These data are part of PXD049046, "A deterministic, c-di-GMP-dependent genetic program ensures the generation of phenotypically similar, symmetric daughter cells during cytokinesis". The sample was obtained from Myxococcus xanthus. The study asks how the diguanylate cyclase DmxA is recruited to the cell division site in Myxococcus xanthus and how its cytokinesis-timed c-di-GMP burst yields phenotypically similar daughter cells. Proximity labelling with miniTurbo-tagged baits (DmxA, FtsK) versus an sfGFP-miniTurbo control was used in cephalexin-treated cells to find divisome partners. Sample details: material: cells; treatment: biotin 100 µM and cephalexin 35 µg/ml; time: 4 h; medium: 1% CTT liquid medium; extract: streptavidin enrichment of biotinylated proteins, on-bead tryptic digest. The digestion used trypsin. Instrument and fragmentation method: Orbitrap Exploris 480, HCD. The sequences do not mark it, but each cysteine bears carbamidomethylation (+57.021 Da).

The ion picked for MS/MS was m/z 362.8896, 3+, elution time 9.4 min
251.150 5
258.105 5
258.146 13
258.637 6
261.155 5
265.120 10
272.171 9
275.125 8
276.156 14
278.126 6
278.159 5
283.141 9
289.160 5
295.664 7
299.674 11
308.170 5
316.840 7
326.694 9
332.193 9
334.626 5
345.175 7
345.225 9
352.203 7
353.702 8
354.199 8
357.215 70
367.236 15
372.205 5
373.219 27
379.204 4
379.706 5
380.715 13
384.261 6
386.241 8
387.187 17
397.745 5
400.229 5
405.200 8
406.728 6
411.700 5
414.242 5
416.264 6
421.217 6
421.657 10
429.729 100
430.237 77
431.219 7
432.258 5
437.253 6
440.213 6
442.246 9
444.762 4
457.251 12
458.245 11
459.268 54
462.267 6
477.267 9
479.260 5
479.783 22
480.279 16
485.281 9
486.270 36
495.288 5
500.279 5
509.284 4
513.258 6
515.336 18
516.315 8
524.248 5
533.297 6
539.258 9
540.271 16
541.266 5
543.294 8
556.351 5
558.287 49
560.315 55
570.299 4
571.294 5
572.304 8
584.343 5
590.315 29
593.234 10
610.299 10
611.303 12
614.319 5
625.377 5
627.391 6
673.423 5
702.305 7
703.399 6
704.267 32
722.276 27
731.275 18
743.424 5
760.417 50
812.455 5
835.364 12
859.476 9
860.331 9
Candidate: KVVGLGKEEK
Confidence: very strong
Theoretical neutral mass: 1085.6445 Da
Mass error: +2.3 ppm
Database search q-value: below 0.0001
Protein: ATP-dependent Clp protease proteolytic subunit 2 (clpP2, Q9X5N0)
Position in protein: 196-205
Taxon: Myxococcus xanthus
Observed mass: 1085.647 Da
Peak labels: 258.15 y2-H2O, 258.64 y4-NH3²⁺, 276.16 y2, 295.66 y5²⁺, 352.20 y6²⁺, 357.22 prec-NH3³⁺, 367.24 b4-NH3, 372.21 y7-NH3²⁺, 380.72 y7²⁺, 384.26 b4, 387.19 y3-H2O, 397.75 b8-NH3²⁺, 405.20 y3, 462.27 b9-NH3²⁺, 479.78 y9²⁺, 533.30 y4, 572.30 y5-H2O, 590.32 y5, 703.40 y6, 760.42 y7, 859.48 y8